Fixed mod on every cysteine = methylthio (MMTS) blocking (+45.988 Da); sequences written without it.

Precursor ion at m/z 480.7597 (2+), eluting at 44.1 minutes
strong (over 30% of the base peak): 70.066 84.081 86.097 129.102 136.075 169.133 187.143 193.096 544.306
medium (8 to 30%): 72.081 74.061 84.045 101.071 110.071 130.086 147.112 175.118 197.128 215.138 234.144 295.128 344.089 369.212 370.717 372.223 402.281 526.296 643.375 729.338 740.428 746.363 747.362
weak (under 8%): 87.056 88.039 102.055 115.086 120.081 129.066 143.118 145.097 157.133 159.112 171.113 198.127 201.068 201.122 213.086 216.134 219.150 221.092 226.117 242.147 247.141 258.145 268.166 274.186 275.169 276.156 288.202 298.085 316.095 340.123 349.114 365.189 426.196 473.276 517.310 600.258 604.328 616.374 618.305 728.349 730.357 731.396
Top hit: GYPVATPQK
Assignment confidence: 0.99
Elemental formula: C44H69N11O13
Organism: Saccharomyces cerevisiae
Measured neutral mass: 959.505 Da
Order not shown by the fragments: G1-Y2, A5-T6
Peaks accounted for: 70.066 = imm P | 193.096 = a2 | 84.081 = imm K-NH3 | 544.306 = y5 | 129.102 = y1-H2O | 136.075 = imm Y | 370.717 = y7++ | 372.223 = y3 | 72.081 = imm V | 147.112 = y1 | 740.428 = y7 | 101.071 = imm Q | 84.045 = imm Q-NH3 | 643.375 = y6 | 74.061 = imm T | 130.086 = y1-NH3 | 526.296 = y5-H2O | 369.212 = int. PVAT | 258.145 = y2-NH3 | 221.092 = b2 | 275.169 = y2 | 268.166 = int. PVA

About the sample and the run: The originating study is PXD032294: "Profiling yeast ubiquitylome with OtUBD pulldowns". Biological source: Saccharomyces cerevisiae. Sample conditions: material: whole cell lysate, affinity pulldown eluate; medium: YPD; time: mid-exponential phase. The proteins had been digested by trypsin. The instrument used was Q Exactive.